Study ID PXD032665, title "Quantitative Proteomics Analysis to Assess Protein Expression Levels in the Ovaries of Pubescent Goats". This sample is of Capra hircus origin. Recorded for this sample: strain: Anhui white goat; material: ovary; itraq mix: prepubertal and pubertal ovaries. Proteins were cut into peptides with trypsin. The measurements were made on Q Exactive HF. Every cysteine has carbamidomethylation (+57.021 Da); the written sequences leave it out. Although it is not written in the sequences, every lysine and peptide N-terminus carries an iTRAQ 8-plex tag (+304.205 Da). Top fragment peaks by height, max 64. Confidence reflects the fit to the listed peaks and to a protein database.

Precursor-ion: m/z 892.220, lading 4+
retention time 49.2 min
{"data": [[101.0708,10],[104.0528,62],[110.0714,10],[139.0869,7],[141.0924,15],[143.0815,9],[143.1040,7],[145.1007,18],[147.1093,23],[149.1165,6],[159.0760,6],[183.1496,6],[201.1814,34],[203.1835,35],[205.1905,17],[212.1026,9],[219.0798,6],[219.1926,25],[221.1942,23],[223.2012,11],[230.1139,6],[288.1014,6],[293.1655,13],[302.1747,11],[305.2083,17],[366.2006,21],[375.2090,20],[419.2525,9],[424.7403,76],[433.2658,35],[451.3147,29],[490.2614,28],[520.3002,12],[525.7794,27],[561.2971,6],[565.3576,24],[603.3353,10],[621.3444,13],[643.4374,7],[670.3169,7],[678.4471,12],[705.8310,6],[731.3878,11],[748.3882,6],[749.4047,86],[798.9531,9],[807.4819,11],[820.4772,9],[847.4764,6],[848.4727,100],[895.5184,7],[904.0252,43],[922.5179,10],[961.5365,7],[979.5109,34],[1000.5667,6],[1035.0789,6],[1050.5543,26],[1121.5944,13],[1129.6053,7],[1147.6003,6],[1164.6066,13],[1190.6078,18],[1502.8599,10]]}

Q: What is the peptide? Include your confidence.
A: QSTQVMAASMSAFDPLKNQDEINK
Estimated probability: 98%
Next best: none

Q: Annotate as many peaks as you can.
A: 101.0708: imm(Q) | 104.0528: imm(M) | 143.0815: int. AA | 159.0760: int. AS | 212.1026: int. TQ-H2O | 219.0798: int. SM | 230.1139: int. TQ | 305.2083: intact tag | 433.2658: b1 | 451.3147: y1 | 520.3002: b2 | 565.3576: y2 | 603.3353: b3-H2O | 621.3444: b3 | 643.4374: int. PLK | 678.4471: y3 | 731.3878: b4-H2O | 749.4047: b4 | 798.9531: y8++ | 807.4819: y4 | 820.4772: a5 | 848.4727: b5 | 895.5184: y10-NH3++ | 904.0252: y10++ | 922.5179: y5 | 961.5365: y11++ | 979.5109: b6 | 1000.5667: int. PLKNQD | 1035.0789: y12++ | 1050.5543: b7 | 1121.5944: b8 | 1164.6066: y7 | 1190.6078: b9-H2O

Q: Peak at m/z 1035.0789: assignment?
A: m/z 1035.0789 is y12++: the last 12 residues (FDPLKNQDEINK), charge 2+.

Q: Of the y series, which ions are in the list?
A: y1, y2, y3, y4, y5, y7, y8, y10, y11 and y12.

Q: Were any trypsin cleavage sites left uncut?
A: Cleavage did not occur after K17; the total is 1.

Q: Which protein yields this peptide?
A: Trafficking from ER to golgi regulator (TFG, A0A452E1E7), residues 157 to 180.